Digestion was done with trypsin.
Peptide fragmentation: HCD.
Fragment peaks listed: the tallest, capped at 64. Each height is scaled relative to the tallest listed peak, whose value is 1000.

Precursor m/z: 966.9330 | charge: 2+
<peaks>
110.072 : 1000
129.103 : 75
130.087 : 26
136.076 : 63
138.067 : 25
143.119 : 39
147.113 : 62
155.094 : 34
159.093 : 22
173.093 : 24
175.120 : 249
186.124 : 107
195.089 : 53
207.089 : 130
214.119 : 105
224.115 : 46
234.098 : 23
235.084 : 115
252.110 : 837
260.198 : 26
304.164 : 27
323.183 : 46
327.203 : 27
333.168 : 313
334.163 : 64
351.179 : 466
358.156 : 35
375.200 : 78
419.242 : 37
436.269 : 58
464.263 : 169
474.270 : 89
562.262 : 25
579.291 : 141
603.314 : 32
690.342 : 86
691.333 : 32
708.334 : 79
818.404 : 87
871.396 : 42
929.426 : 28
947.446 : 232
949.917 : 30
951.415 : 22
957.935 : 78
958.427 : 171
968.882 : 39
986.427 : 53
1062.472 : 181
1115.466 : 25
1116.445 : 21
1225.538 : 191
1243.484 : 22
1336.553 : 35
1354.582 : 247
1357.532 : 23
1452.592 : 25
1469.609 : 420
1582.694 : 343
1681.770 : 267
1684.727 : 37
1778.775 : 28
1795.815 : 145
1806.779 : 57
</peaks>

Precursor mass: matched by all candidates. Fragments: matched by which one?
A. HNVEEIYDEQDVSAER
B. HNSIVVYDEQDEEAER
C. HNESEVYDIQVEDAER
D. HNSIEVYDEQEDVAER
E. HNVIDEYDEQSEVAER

Option E.

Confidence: 99%
Labelled peaks:
  110.072 Imm-H
  136.076 Imm-Y
  175.120 y1
  186.124 internal-NV-CO
  214.119 internal-NV
  224.115 a2
  234.098 b2-H2O
  235.084 b2-NH3
  252.110 b2
  304.164 y2
  323.183 a3
  327.203 internal-NVI
  333.168 b3-H2O
  351.179 b3
  375.200 y3
  436.269 a4
  464.263 b4
  474.270 y4
  562.262 b5-NH3
  579.291 b5
  603.314 y5
  690.342 y6
  708.334 b6
  818.404 y7
  871.396 b7
  947.446 y8
  957.935 prec-H2O++
  958.427 prec-NH3++
  986.427 b8
  1062.472 y9
  1115.466 b9
  1225.538 y10
  1354.582 y11
  1452.592 y12-NH3
  1469.609 y12
  1582.694 y13
  1681.770 y14
  1778.775 y15-NH3
  1795.815 y15